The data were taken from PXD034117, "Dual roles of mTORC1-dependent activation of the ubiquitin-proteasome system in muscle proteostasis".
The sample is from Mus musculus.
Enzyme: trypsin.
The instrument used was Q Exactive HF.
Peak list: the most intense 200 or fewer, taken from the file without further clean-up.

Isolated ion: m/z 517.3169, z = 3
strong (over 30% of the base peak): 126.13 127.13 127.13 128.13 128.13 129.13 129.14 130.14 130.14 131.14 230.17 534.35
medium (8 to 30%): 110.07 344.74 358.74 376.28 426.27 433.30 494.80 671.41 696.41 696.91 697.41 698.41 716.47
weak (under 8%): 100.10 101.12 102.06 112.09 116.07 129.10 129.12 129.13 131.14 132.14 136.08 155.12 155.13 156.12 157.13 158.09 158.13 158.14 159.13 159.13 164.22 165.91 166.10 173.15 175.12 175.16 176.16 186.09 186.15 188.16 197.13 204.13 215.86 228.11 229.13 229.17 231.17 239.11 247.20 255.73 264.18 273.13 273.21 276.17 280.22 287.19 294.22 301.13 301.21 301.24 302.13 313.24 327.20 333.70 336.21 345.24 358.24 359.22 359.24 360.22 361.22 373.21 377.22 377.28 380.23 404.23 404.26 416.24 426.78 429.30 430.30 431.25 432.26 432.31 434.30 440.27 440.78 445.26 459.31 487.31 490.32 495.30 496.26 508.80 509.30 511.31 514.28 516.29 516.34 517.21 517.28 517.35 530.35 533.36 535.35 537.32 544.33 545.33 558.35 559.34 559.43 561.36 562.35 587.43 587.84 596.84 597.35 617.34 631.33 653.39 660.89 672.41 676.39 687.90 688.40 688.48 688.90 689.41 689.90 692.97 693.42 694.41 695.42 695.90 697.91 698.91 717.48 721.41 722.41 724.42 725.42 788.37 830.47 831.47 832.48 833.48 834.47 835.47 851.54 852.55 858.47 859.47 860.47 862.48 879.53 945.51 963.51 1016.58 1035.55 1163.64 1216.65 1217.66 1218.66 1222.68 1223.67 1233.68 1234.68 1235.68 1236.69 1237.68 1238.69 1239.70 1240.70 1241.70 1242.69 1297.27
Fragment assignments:
y1 +K[TMT6plex]: 376.28
y2 +G: 433.30
y3 +T: 534.35
y4 +H: 671.41
y4^2: 336.21
y5 +Y: 834.47
y6 +E: 963.51
b1 +[TMT6plex]-K[TMT6plex]: 587.43
b1^2: 294.22
b2 +E: 716.47
b2^2: 358.74
b3 +Y: 879.53
b3^2: 440.27
b4^2 +H: 508.80
b6^2 +TG: 587.84
y3-18: 516.34
y4-18: 653.39
y4-18^2: 327.20
y6-18: 945.51
a1: 559.43
a2: 688.48
a3: 851.54
p-18^3: 511.31
E immonium: 102.06
H immonium: 110.07
Y immonium: 136.08
intact tag: 230.17
reporter: 126.13
reporter: 127.13
reporter: 127.13
reporter: 128.13
reporter: 128.13
reporter: 129.13
reporter: 129.13
reporter: 129.14
reporter: 130.14
reporter: 130.14
reporter: 131.14
reporter: 131.14
reporter M+1: 132.14
intact tag M+1: 231.17
b2^2 M+1: 359.24
y1 M+1: 377.28
y2 M+1: 434.30
b4^2 M+1: 509.30
y3 M+1: 535.35
y4 M+1: 672.41
b2 M+1: 717.48
y5 M+1: 835.47
a3 M+1: 852.55
Top candidate: [TMT6plex]-K[TMT6plex]EYHTGK[TMT6plex]
Reliability: confident
Runners-up: none
Mods: a TMT 6/10/11-plex tag on the N-terminus, a TMT 6/10/11-plex tag on K1 and a TMT 6/10/11-plex tag on K7; Elemental formula: C62[13C]12H119N14[15N]3O18; Calculated mass: 1548.9233 Da; Error: +3.6 ppm; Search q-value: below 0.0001